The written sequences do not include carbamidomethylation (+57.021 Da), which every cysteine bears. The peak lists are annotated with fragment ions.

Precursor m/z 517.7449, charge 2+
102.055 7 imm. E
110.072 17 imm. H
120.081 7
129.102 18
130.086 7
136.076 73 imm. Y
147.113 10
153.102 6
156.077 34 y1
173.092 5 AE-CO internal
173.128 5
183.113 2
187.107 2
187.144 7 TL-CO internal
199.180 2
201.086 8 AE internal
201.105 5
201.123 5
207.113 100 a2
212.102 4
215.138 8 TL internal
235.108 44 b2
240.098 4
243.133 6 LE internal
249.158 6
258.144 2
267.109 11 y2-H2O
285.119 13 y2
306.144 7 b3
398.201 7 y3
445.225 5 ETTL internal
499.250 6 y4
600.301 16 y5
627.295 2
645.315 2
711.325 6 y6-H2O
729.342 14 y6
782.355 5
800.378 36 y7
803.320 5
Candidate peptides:
#1 AYAETTLEH 0.99
Modifications: none
Elemental formula: C45H67N11O17
Precursor error: +3.5 ppm
Cleavages seen: 7 of 8
Precursor neutral mass: 1033.475 Da
Residues the ladder does not order: A1-Y2

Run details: This one is from Homo sapiens. Conditions of this sample: material: colorectal tissue, microdissected cells (FFPE); clinical group: cancer. Fragmentation by HCD.